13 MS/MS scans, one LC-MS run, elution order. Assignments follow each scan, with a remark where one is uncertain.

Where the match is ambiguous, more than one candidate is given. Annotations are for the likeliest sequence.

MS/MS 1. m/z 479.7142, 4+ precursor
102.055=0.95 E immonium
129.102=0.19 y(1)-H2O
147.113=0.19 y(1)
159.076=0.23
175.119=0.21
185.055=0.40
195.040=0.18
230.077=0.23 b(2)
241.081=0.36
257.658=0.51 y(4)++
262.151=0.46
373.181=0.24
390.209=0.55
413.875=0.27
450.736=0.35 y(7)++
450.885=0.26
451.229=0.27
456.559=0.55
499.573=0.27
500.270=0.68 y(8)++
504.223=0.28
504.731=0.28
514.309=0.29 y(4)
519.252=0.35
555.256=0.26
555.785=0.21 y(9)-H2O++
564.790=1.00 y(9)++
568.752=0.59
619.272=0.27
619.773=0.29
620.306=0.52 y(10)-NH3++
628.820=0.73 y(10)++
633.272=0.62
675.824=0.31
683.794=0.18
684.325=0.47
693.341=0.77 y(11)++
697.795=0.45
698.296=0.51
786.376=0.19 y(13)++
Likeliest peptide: N[Deamidated]NDGEEQEVRDDNRPK, probability 60%; NN[Deamidated]DGEEQEVRDDNRPK, probability 40%
Source protein: Golgi integral membrane protein 4 (GOLIM4, O00461) | Protein's organism: Homo sapiens | Neutral mass: 1914.828 Da

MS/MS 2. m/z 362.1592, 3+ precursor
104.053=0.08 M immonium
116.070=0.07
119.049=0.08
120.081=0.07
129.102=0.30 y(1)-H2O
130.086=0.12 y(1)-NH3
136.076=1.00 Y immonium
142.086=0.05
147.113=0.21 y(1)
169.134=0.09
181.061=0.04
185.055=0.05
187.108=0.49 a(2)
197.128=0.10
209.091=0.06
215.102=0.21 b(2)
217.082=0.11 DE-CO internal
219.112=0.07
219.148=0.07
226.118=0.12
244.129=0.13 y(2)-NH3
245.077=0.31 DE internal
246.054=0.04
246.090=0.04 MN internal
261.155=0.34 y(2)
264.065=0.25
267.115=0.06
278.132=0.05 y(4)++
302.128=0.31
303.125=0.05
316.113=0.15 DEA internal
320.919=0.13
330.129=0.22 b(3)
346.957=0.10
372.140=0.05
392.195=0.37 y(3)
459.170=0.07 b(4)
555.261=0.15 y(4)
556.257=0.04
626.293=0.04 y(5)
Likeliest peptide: DVDEAYMNK, probability 99%
Source protein: Keratin, type II cytoskeletal 8 (KRT8, P05787) | Protein's organism: Homo sapiens | Neutral mass: 1083.456 Da

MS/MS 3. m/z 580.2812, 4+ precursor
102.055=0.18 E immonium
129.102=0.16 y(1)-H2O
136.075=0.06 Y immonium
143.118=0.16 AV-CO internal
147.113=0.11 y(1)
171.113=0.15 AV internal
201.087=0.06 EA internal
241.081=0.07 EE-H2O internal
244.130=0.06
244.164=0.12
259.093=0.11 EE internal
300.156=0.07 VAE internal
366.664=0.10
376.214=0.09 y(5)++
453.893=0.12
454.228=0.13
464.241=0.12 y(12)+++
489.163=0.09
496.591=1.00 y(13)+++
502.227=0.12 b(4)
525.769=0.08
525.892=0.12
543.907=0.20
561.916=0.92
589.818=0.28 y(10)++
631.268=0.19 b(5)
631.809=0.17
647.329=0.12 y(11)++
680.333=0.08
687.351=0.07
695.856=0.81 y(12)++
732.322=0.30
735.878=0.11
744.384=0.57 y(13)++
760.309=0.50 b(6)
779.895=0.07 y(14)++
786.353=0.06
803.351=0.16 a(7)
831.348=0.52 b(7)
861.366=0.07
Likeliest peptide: RSEEEEAPPDGAVAEYRREK, probability 90%
Source protein: Spliceosome-associated protein CWC27 homolog (CWC27, Q6UX04) | Protein's organism: Homo sapiens | Neutral mass: 2317.096 Da

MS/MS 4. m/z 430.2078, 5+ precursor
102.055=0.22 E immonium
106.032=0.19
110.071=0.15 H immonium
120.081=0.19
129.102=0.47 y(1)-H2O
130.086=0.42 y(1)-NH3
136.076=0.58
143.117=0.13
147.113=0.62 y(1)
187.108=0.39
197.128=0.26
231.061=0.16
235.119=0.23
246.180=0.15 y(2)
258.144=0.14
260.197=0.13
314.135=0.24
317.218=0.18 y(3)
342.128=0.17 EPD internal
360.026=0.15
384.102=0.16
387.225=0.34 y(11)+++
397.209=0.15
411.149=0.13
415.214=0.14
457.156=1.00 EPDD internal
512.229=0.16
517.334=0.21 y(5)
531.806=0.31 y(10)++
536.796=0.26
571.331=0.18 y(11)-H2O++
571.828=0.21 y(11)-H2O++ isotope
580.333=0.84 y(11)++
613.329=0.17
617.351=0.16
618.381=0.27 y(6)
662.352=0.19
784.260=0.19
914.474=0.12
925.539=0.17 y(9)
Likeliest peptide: [Carbamyl]-MEEEPDDVPHGHITSLAVK, probability 90%
Source protein: N-alpha-acetyltransferase 11 (NAA11, Q9BSU3) | Protein's organism: Homo sapiens | Neutral mass: 2146.003 Da

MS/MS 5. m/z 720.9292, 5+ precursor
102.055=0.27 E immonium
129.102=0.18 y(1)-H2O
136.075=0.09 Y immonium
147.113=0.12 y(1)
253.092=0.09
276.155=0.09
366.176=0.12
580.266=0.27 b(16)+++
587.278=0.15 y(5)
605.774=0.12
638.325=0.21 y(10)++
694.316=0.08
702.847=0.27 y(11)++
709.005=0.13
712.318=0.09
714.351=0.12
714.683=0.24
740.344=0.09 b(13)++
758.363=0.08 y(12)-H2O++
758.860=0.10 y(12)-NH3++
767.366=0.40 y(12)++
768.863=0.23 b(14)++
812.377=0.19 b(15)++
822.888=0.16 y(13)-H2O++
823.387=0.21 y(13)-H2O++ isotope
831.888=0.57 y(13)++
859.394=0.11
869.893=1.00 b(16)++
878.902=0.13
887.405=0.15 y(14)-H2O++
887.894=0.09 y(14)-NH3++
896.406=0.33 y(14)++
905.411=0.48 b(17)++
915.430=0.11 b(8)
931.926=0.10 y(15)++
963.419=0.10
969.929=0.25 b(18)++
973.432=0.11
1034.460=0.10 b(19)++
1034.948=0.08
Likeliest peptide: APSRPYQDTRGSYGSDAEEEEYRQQLSEHSK, probability 90%
Source protein: Tight junction protein 2 (TJP2, Q9UDY2) | Protein's organism: Homo sapiens | Neutral mass: 3599.610 Da

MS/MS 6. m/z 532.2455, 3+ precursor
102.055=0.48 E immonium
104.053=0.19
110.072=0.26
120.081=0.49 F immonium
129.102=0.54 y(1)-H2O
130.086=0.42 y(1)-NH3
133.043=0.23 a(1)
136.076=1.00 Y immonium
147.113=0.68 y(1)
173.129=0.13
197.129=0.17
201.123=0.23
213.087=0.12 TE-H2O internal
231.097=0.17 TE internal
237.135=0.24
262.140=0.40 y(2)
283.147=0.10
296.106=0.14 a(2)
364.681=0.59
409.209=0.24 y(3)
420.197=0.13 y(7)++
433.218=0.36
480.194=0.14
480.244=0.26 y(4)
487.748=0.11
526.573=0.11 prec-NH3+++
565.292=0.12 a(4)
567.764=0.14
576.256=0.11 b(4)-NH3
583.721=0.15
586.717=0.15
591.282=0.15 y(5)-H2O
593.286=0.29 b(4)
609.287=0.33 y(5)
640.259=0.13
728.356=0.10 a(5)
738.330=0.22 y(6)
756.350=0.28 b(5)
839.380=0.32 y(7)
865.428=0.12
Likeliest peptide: C[Carbamidomethyl]YRLYTEEAFDK, probability 99%
Source protein: Probable ATP-dependent RNA helicase DHX35 (DHX35, Q9H5Z1) | Protein's organism: Homo sapiens | Neutral mass: 1593.715 Da

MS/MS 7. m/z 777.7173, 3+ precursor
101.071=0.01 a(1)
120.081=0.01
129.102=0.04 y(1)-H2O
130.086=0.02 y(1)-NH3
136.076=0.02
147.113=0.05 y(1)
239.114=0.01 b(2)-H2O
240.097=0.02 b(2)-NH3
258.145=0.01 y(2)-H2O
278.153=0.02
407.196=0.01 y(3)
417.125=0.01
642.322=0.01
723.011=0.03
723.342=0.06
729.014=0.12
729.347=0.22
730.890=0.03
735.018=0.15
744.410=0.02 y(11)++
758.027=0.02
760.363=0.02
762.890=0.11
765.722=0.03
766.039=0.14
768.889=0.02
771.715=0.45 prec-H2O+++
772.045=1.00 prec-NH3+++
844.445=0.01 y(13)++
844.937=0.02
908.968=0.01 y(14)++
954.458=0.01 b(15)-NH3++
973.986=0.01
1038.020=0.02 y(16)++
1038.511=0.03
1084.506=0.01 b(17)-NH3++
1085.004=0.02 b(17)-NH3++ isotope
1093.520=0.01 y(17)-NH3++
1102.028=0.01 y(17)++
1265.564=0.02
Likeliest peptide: QQEEEAERLRRIQEEMEK, probability 90%
Source protein: Unconventional myosin-VI (MYO6, Q9UM54) | Protein's organism: Homo sapiens | Neutral mass: 2330.130 Da

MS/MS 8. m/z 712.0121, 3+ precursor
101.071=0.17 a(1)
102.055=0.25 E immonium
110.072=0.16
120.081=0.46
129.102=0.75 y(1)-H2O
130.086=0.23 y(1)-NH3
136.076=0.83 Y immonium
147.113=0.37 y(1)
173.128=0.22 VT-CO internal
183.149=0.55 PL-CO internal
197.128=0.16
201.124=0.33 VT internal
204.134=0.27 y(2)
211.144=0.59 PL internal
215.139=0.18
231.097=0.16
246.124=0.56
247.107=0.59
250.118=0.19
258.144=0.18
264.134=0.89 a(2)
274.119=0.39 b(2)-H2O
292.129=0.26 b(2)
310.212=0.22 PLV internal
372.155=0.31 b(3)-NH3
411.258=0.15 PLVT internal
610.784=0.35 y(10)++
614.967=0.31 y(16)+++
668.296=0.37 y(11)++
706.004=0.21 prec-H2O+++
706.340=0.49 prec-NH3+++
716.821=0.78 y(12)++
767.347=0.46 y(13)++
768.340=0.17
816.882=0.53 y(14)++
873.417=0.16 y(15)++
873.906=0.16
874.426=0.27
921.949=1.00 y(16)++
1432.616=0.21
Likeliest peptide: QYPLVTPN[Deamidated]EERNVMEEGK, probability 90%; QYPLVTPNEERN[Deamidated]VMEEGK, probability 10%
Source protein: Coatomer subunit beta' (COPB2, P35606) | Protein's organism: Homo sapiens | Neutral mass: 2133.014 Da

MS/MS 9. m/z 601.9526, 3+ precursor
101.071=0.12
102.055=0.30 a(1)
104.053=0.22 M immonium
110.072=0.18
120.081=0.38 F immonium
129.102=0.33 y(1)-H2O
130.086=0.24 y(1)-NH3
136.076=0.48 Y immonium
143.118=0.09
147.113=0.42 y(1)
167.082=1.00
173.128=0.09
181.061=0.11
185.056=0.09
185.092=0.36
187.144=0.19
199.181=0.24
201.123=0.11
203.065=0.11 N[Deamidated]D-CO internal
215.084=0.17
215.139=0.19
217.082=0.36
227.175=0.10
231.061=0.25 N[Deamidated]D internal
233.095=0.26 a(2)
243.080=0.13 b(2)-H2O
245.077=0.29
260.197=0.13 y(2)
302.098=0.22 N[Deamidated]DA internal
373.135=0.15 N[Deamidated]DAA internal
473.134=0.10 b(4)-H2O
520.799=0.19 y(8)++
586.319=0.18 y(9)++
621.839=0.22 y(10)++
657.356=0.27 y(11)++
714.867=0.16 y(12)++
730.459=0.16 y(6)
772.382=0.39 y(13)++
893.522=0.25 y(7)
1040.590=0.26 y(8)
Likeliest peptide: EMN[Deamidated]DAAMFYTNRVLK, probability 99%
Source protein: Adenylyl cyclase-associated protein 1 (CAP1, Q01518) | Protein's organism: Homo sapiens | Neutral mass: 1802.836 Da

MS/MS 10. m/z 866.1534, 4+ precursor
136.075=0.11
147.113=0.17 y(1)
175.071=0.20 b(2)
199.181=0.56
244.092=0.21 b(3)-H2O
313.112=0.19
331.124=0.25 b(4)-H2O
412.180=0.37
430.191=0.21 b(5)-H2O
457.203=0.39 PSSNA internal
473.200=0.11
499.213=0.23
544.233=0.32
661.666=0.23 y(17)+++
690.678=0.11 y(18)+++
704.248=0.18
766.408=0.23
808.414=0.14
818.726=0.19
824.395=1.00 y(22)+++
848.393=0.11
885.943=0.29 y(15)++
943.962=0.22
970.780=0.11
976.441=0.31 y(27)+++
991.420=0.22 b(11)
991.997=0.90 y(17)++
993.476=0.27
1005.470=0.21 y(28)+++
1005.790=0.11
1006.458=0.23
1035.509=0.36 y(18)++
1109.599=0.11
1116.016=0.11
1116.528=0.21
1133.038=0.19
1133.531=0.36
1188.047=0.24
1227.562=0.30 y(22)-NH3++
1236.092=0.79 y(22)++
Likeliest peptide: SSSSVSPSSNAPGSC[Carbamidomethyl]SPDGVDQQLLDDFHRVTK, probability 90%
Source protein: Tyrosine-protein phosphatase non-receptor type 3 (PTPN3, P26045) | Protein's organism: Homo sapiens | Neutral mass: 3460.584 Da

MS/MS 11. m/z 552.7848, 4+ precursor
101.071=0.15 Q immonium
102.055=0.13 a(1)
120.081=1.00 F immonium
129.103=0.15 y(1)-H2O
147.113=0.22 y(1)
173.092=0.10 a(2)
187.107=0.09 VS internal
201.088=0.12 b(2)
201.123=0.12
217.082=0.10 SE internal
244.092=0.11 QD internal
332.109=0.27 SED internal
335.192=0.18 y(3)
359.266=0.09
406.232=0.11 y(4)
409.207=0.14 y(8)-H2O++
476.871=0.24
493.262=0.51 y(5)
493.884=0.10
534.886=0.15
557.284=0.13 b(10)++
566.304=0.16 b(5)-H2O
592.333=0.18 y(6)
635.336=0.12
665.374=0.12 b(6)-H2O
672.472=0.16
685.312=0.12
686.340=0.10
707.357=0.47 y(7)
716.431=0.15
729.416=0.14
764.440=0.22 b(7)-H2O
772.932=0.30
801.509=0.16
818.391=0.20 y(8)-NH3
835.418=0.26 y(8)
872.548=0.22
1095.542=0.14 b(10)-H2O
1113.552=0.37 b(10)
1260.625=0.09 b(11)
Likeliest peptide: EANIRVVSEDFLQDVSASTK, probability 99%
Source protein: Poly [ADP-ribose] polymerase 1 (PARP1, P09874) | Protein's organism: Homo sapiens | Neutral mass: 2207.110 Da

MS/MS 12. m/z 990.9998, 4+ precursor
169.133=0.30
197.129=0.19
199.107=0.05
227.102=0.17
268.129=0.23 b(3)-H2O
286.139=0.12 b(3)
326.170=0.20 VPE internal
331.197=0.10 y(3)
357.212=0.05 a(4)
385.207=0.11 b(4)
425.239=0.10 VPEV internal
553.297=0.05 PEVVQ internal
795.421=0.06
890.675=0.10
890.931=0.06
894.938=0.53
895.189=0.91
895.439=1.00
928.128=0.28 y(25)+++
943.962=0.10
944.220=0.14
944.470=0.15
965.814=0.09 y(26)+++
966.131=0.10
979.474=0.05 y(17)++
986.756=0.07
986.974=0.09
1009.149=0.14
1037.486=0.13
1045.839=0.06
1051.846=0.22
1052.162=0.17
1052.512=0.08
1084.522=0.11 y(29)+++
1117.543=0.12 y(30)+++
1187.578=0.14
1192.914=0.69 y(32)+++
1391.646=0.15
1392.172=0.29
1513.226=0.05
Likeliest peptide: STPVPEVVQELPLTSPVDDFRQPRYSSGGNFETPSK, probability 60%
Neutral mass: 3959.970 Da

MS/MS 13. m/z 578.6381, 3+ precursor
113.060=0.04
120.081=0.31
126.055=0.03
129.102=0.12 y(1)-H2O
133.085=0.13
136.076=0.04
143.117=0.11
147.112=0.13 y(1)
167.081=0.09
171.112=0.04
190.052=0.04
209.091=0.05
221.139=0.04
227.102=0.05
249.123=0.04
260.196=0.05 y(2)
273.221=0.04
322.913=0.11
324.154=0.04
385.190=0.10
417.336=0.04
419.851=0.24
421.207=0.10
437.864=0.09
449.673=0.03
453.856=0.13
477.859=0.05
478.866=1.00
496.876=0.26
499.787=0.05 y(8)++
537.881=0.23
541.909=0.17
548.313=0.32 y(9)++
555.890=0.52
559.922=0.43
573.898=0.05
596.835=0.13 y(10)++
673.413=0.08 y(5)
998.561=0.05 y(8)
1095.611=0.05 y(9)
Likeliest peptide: [Gln->pyro-Glu]-QMGLEPPPEVWQVLK, probability 90%
Source protein: DNA polymerase delta subunit 4 (POLD4, Q9HCU8) | Protein's organism: Homo sapiens | Neutral mass: 1732.892 Da

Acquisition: Species of origin: Homo sapiens. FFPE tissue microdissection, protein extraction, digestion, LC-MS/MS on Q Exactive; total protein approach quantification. The proteins were cleaved with trypsin. Fragmentation was carried out by HCD.